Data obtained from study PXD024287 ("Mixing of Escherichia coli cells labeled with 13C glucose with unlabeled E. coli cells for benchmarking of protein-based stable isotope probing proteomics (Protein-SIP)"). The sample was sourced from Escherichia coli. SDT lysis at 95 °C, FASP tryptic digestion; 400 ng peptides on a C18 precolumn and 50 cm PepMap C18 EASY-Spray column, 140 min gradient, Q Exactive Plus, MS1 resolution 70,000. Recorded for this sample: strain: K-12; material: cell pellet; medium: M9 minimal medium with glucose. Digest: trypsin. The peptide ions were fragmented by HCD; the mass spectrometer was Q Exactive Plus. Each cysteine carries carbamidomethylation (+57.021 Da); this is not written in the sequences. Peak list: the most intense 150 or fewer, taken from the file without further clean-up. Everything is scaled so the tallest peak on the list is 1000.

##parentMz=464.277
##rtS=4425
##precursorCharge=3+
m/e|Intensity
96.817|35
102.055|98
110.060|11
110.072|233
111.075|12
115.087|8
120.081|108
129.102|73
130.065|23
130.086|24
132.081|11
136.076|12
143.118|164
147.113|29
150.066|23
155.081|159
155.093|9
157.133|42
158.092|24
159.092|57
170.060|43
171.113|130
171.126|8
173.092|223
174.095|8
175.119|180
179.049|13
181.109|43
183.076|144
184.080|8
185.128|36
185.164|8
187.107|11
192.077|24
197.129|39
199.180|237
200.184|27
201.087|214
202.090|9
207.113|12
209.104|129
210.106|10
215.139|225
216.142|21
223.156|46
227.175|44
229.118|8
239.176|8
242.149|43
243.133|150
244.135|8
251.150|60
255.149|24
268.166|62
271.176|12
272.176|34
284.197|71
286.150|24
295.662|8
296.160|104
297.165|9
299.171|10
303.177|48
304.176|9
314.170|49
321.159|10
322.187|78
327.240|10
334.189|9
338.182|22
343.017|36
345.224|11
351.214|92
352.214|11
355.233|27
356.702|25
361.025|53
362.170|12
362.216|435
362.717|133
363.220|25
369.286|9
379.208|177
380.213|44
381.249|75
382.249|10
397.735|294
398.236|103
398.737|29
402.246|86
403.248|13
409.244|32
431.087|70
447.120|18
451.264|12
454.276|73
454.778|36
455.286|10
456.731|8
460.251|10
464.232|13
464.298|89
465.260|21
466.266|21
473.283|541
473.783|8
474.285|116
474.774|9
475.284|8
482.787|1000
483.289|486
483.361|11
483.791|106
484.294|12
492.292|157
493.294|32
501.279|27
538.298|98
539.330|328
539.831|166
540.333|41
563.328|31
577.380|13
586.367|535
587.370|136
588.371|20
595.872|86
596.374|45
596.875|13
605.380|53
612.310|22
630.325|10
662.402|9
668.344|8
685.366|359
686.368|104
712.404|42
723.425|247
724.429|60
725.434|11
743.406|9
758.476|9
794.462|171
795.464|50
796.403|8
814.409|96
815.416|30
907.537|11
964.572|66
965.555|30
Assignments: 482.787: y9(2+) | 473.283: y4 | 586.367: y5 | 483.289: y9(2+) isotope | 362.216: y6(2+) | 539.330: y10(2+) | 397.735: y7(2+) | 723.425: y6 | 199.180: LI-CO internal | 110.072: imm. H | 173.092: a2 | 201.087: b2 | 175.119: y1 | 379.208: GLAH internal | 794.462: y7 | 539.831: y10(2+) isotope | 143.118: IG-CO internal | 183.076: b2-H2O | 587.370: y5 isotope | 362.717: y6(2+) isotope | 171.113: IG internal | 209.104: AH internal | 474.285: y4 isotope | 483.791: y9(2+) 2nd isotope | 296.160: b3-H2O | 398.236: y7(2+) isotope | 102.055: a1 | 595.872: y11(2+) | 402.246: y3 | 322.187: LAH internal | 454.276: y8(2+) | 284.197: LIG internal | 964.572: y9 | 251.150: HI internal | 724.429: y6 isotope | 795.464: y7 isotope | 314.170: b3 | 303.177: y2 | 223.156: HI-CO internal | 596.374: y11(2+) isotope | 227.175: LI internal | 380.213: GLAH internal isotope | 242.149: GLA internal | 181.109: AH-CO internal | 157.133: AL-CO internal | 540.333: y10(2+) 2nd isotope | 185.128: AL internal | 454.778: y8(2+) isotope | 409.244: b4-H2O | 398.737: y7(2+) 2nd isotope | 200.184: LI-CO internal isotope | 355.233: ALIG internal | 363.220: y6(2+) 2nd isotope | 158.092: y1-NH3 | 286.150: y2-NH3 | 466.266: b5-H2O | 588.371: y5 2nd isotope | 403.248: y3 isotope | 596.875: y11(2+) 2nd isotope | 111.075: imm. H isotope | 484.294: y9(2+) 3rd isotope | 725.434: y6 2nd isotope | 299.171: AVQ internal | 210.106: AH internal isotope | 202.090: b2 isotope | 297.165: b3-H2O isotope | 475.284: y4 2nd isotope | 174.095: a2 isotope | 184.080: b2-H2O isotope
Peptide: EALIGLAHIAVQR, probability 99%
Calculated mass: 1389.8092 Da | Cleavages seen: 11 of 12 | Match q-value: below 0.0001
Another precursor seems to contribute: LEFSIYR, 2+, precursor 464.25. Ions: 243.133: b2 | 338.182: y2 | 451.264: y3 | 538.298: y4 | 685.366: y5 | 814.409: y6